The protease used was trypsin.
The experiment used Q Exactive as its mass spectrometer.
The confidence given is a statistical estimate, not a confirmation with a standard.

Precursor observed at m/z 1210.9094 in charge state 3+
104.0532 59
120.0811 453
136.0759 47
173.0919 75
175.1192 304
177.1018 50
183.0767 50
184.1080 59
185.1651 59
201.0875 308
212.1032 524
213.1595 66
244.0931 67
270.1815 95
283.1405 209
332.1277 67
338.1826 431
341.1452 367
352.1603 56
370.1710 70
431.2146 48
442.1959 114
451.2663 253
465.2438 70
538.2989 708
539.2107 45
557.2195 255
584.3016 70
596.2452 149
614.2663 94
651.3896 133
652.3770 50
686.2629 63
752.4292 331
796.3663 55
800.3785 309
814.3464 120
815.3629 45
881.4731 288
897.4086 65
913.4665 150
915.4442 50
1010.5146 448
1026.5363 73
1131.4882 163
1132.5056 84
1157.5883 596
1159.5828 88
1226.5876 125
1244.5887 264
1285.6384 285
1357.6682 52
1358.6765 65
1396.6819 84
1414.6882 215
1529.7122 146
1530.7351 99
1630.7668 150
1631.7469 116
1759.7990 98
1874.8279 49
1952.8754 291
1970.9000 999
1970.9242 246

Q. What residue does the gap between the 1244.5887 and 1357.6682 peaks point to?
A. The interval measures 113.0795 and matches leucine or isoleucine (L/I), residue mass 113.0841.

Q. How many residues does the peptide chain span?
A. Peptide length = 32 residues.

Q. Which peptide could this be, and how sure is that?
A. EAMPNASLTTDIIVGFPNETDEQFEETLSLYR, 99%

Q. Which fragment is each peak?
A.
  104.0532 immonium M
  120.0811 immonium F
  136.0759 immonium Y
  173.0919 a2
  175.1192 y1
  183.0767 b2-H2O
  184.1080 int PN-CO
  185.1651 int IV-CO
  201.0875 b2
  212.1032 int PN
  213.1595 int IV
  244.0931 int NE
  270.1815 int IVG
  283.1405 int PNA
  332.1277 b3
  338.1826 y2
  341.1452 int PNE
  370.1710 int PNAS
  431.2146 int LTTD
  442.1959 int PNET
  451.2663 y3
  538.2989 y4
  557.2195 int PNETD
  584.3016 int PNASLT
  596.2452 b6-H2O
  614.2663 b6
  651.3896 y5
  686.2629 int PNETDE
  752.4292 y6
  796.3663 b8-H2O
  881.4731 y7
  897.4086 b9-H2O
  1010.5146 y8
  1131.4882 b11
  1157.5883 y9
  1244.5887 b12
  1285.6384 y10
  1357.6682 b13
  1358.6765 b13 isotope
  1396.6819 y11-H2O
  1414.6882 y11
  1529.7122 y12
  1630.7668 y13
  1759.7990 y14
  1952.8754 y16-H2O
  1970.9000 y16